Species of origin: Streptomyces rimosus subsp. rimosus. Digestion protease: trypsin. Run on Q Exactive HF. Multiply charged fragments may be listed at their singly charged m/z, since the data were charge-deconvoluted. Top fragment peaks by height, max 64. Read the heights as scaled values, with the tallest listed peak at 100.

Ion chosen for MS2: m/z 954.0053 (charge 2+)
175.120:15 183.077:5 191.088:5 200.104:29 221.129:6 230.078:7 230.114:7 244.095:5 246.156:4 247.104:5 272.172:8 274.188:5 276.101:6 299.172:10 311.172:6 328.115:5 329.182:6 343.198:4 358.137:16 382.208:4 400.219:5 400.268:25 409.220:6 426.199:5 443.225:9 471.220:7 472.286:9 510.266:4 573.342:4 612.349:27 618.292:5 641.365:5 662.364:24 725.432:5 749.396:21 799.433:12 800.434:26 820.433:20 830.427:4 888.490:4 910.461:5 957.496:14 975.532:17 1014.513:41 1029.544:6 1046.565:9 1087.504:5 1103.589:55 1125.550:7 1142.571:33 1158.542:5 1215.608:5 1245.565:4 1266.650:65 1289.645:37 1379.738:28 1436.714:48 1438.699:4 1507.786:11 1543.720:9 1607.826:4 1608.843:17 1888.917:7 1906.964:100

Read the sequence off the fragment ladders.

The 2+ precursor ion, m/z 954.0053, has neutral mass 1905.996 Da.

The y ions, taken from the C-terminus, build up from water plus a proton (19.018):
y1 175.120: +156.102 = R
y2 272.172: +97.052 = P
y3 400.268: +128.096 = K
y5 612.349: +212.081 = perhaps D + P (order unknown)
y6 725.432: +113.083 = L/I
y7 888.490: +163.058 = Y
y8 975.532: +87.042 = S
y9 1046.565: +71.033 = A
y10 1103.589: +57.024 = G
y11 1266.650: +163.061 = Y
y12 1379.738: +113.088 = L/I
y13 1507.786: +128.048 = Q
y14 1608.843: +101.057 = T
Gap between the last y ion and the whole peptide (MH+): 298.16 = an unresolved gap

The b series goes from the N-terminus, and its starting value is a proton (1.007):
b2 200.104: +199.097 = perhaps A + Q (order unknown)
b3 299.172: +99.068 = V
b4 400.219: +101.047 = T
b6 641.365: +241.146 = perhaps L/I + Q (order unknown)

The steps fix <gap 199.097>VTQLYGASYL<gap 212.081>KPR, where a mass stands for residues that they leave open. L stands for leucine or isoleucine, which have the same mass.

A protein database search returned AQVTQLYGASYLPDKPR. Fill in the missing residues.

AQ accounts for the 199.097 gap (calc. 199.096).
PD accounts for the 212.081 gap (calc. 212.080).
The peptide's calculated mass is 1905.995 Da.

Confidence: confident
What each peak is:
| m/z | ion |
|---|---|
| 1266.650 | y11 |
| 1103.589 | y10 |
| 200.104 | b2 |
| 1379.738 | y12 |
| 612.349 | y5 |
| 400.268 | y3 |
| 1608.843 | y14 |
| 975.532 | y8 |
| 175.120 | y1 |
| 1507.786 | y13 |
| 299.172 | b3 |
| 1046.565 | y9 |
| 272.172 | y2 |
| 1029.544 | y9-NH3 |
| 311.172 | internal QVT-H2O |
| 329.182 | internal QVT |
| 725.432 | y6 |
| 183.077 | b2-NH3 |
| 641.365 | b6 |
| 400.219 | b4 |
| 888.490 | y7 |
| 343.198 | internal TQL |
| 510.266 | b5-H2O |
| 382.208 | b4-H2O |